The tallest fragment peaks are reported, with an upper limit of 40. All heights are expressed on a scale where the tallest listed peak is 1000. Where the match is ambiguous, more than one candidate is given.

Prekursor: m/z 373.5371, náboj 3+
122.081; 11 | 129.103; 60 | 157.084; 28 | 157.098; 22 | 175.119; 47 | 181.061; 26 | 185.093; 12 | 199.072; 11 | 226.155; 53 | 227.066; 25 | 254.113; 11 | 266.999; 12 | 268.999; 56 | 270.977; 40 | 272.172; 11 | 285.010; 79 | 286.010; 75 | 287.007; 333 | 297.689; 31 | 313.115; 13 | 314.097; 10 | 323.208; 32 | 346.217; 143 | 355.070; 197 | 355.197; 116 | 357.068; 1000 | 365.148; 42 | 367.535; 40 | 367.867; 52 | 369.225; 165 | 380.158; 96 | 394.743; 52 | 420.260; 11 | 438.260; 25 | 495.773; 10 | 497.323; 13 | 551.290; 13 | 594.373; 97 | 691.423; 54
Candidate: QDSPPPKPPR (confident)
Modifications: none | Molecular formula: C49H79N15O15 | Theoretical neutral mass: 1117.5880 Da | Error: +1.3 ppm | Matched intensity: 27% | Bond coverage: 9 of 9 | Taxon: Homo sapiens | Residues the ladder does not order: none
Labelled peaks:
y1 175.119
b2-NH3 227.066
y2 272.172
y5++ 297.689
b3-H2O 313.115
b3-NH3 314.097
internal-PPK 323.208
y6++ 346.217
precursor-H2O+++ 367.535
precursor-NH3+++ 367.867
y3 369.225
y7++ 394.743
internal-PPPK 420.260
y8++ 438.260
y9++ 495.773
y4 497.323
y5 594.373
y6 691.423

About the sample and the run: The sample originates from Homo sapiens. Proteins were digested with trypsin. Fragmentation was done with HCD.